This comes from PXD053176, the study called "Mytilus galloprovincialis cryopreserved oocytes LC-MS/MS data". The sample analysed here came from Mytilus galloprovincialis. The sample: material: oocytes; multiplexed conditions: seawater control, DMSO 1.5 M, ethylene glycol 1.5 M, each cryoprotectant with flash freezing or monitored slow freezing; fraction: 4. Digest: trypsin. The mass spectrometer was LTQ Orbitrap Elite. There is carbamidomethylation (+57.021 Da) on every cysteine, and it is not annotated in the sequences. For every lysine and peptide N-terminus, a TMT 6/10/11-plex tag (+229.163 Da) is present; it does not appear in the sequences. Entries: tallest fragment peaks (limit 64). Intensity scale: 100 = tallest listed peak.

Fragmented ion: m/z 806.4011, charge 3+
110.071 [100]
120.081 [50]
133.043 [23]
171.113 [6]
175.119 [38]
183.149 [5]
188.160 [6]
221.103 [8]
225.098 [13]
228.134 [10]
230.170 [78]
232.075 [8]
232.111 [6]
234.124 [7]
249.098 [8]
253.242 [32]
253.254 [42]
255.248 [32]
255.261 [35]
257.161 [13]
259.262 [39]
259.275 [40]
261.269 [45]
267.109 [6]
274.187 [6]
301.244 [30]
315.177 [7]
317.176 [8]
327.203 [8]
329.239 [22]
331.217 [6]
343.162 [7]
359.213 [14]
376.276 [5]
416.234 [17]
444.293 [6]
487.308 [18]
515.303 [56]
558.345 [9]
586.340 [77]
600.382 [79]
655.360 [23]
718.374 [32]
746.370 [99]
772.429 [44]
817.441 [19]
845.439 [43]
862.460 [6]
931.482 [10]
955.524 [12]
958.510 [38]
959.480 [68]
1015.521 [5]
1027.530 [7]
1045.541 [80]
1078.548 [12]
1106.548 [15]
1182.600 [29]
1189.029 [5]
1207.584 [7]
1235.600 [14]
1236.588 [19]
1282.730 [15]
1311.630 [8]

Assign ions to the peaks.
m/z 175.119: y1 +R
m/z 274.187: y2 +V
m/z 444.293: y4 +AV
m/z 600.382: y6 +GV
m/z 772.429: y8 +GD
m/z 958.510: y9 +W
m/z 1045.541: y10 +S
m/z 1182.600: y11 +H
m/z 359.213: b1 +E
m/z 416.234: b2 +G
m/z 515.303: b3 +V
m/z 586.340: b4 +A
m/z 746.370: b5 +C
m/z 845.439: b6 +V
m/z 959.480: b7 +N
m/z 1106.548: b8 +F
m/z 1235.600: b9 +E
m/z 257.161: y2-NH3
m/z 1027.530: y10-H2O
m/z 331.217: a1
m/z 487.308: a3
m/z 558.345: a4
m/z 718.374: a5
m/z 817.441: a6
m/z 931.482: a7
m/z 1078.548: a8
m/z 171.113: int VA
m/z 225.098: int HS
m/z 228.134: int GVA
m/z 232.075: int AC
m/z 249.098: int EH-H2O
m/z 267.109: int EH
m/z 327.203: int GVAV
m/z 343.162: int DGVA
m/z 110.071: imm(H)
m/z 120.081: imm(F)
m/z 133.043: imm(C(cam))
m/z 230.170: intact tag

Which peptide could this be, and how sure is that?
EGVACVNFEHSWGDGVAVVR (0.99)